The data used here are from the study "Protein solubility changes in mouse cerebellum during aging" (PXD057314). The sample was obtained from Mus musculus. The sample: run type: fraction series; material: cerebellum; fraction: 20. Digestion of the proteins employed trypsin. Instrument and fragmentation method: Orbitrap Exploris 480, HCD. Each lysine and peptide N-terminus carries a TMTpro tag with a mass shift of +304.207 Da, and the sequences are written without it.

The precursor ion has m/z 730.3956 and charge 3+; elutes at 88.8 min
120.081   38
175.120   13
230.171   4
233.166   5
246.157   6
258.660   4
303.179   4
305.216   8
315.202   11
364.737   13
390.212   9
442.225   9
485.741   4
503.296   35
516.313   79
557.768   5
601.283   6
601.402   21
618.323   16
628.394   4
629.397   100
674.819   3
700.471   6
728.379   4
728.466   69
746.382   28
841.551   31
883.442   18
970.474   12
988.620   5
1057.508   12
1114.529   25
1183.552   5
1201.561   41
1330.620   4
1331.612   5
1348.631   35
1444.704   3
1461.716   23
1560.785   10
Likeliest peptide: PNIVLFSGSSHQDLSQR (99%)
PTMs: only the fixed ones
Molecular formula: C89[13C]7H154N26[15N]2O30
Precursor mass error: +4.0 ppm
Cleavages seen: 15 of 16
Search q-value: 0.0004
Source protein: Ribose-phosphate pyrophosphokinase 2 (Prps2, Q9CS42)
Position in protein: 2-18
Species: Mus musculus
Order not shown by the fragments: P1-N2
Peak annotations:
120.081   38 [immonium F]
175.120   13 [y1]
230.171   4 [?]
233.166   5 [?]
246.157   6 [?]
258.660   4 [?]
303.179   4 [y2]
305.216   8 [cleaved tag]
315.202   11 [?]
364.737   13 [?]
390.212   9 [y3]
442.225   9 [y7++]
485.741   4 [y8++]
503.296   35 [y4]
516.313   79 [b2]
557.768   5 [y10++]
601.283   6 [y11++]
601.402   21 [a3]
618.323   16 [y5]
628.394   4 [?]
629.397   100 [b3]
674.819   3 [y12++]
700.471   6 [a4]
728.379   4 [y6-H2O]
728.466   69 [b4]
746.382   28 [y6]
841.551   31 [b5]
883.442   18 [y7]
970.474   12 [y8]
988.620   5 [b6]
1057.508   12 [y9]
1114.529   25 [y10]
1183.552   5 [y11-H2O]
1201.561   41 [y11]
1330.620   4 [y12-H2O]
1331.612   5 [y12-NH3]
1348.631   35 [y12]
1444.704   3 [?]
1461.716   23 [y13]
1560.785   10 [y14]